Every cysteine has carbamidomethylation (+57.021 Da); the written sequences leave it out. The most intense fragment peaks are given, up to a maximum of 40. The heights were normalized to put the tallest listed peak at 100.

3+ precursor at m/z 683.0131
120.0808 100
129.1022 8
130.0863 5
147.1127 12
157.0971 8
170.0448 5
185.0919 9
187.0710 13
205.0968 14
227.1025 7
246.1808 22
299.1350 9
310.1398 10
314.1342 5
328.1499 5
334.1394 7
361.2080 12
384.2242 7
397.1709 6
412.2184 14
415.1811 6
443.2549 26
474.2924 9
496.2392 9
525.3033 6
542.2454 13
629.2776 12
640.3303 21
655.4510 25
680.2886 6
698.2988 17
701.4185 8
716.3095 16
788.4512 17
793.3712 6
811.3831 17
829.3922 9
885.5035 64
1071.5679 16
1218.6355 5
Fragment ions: 147.1127 = y1 +K, 246.1808 = y2 +V, 361.2080 = y3 +D, 474.2924 = y4 +I, 701.4185 = y6 +NL, 788.4512 = y7 +S, 885.5035 = y8 +P, 443.2549 = y8^2+, 1071.5679 = y10 +GE, 1218.6355 = y11 +F, 185.0919 = b2 +SP, 314.1342 = b3 +E, 415.1811 = b4 +T, 629.2776 = b6 +VD, 716.3095 = b7 +S, 829.3922 = b8 +I, 129.1022 = y1-H2O, 130.0863 = y1-NH3, 397.1709 = b4-H2O, 496.2392 = b5-H2O, 698.2988 = b7-H2O, 811.3831 = b8-H2O, 157.0971 = a2, 187.0710 = int. GE, 205.0968 = int. FG, 227.1025 = int. PE, 299.1350 = int. PSN, 310.1398 = int. PET-H2O, 328.1499 = int. PET, 334.1394 = int. FGE, 412.2184 = int. PSNL, 525.3033 = int. PSNLI, 542.2454 = int. PETVD, 640.3303 = int. PSNLID, 120.0808 = immonium F
Assignment: SPETVDSIFGEPSNLIDVK
Chance of being right: 99%
Next best: none found
Molecular formula: C90H143N21O33
Precursor mass error: +0.9 ppm
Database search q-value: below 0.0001
From protein: AT-rich interactive domain-containing protein 4A isoform X2 (LOC113504862, A0A7E5WQX1)
Residues: 1309-1327
Organism: Trichoplusia ni

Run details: Species: Trichoplusia ni. Experimental condition: strain: High Five cells; material: purified recombinant human UBR4/KCMF1/CALM1 complex with copurified insect proteins; extract: HisTrap affinity and size-exclusion purification. Protease for the digest: trypsin. Peptides were fragmented with HCD and the spectra were recorded on Orbitrap Exploris 480.